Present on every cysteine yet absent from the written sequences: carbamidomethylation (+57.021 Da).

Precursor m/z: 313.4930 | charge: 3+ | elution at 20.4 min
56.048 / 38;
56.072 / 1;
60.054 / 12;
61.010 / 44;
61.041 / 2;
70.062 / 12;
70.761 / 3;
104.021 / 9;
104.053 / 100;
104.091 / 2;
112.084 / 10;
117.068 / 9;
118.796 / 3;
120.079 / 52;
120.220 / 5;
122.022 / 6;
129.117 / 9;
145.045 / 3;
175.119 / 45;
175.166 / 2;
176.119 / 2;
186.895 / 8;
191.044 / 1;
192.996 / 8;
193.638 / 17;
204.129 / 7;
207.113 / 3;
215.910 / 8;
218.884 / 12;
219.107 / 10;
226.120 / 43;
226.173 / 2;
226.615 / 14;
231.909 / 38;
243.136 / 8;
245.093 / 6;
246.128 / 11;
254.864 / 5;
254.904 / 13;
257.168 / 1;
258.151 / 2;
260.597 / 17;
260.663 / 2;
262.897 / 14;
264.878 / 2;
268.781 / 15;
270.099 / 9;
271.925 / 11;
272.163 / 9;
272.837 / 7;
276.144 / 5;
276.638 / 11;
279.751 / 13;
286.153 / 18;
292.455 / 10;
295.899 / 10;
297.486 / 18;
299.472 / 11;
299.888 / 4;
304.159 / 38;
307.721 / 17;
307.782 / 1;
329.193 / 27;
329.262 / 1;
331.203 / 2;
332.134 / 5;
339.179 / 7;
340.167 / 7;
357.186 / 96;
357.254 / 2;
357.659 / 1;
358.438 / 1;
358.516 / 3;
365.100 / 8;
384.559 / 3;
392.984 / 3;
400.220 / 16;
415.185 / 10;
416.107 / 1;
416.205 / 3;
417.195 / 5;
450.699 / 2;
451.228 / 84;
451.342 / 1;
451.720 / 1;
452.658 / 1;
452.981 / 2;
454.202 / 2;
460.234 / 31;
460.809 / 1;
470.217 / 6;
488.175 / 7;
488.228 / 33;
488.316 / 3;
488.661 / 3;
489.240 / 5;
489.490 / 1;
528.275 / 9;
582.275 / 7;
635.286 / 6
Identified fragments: y1 (175.119), y2 (304.159), y3 (451.228), y3++ (226.120), y4 (582.275), b2 (286.153), b3 (357.186), b4 (488.228), b5 (635.286), b3-H2O (339.179), b3-NH3 (340.167), b4-H2O (470.217), a2 (258.151), a3 (329.193), a4 (460.234), imm(M) (104.053), imm(F) (120.079)
Hits: {"REAMFER": "80%", "other": "20%"}
Precursor neutral mass: 937.457 Da

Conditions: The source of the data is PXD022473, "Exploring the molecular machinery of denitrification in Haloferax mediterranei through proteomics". Taxonomy: Haloferax mediterranei ATCC 33500. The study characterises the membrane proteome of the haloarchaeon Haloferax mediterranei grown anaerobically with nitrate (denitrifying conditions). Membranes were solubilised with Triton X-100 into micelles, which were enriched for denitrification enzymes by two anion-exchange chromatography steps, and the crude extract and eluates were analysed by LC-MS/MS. The sample: strain: R-4 (ATCC 33500); material: membrane fraction (detergent micelles); genotype: wild type; treatment: anaerobic with 50 mM nitrate (denitrifying); time: 6 days anaerobic incubation; medium: 20% salt water with 0.5% yeast extract; extract: Triton X-100 solubilised membrane proteins; method: reversed-phase peptide LC, positive ESI QTOF, Auto MS/MS. For digestion, trypsin was used. Acquired with CID fragmentation.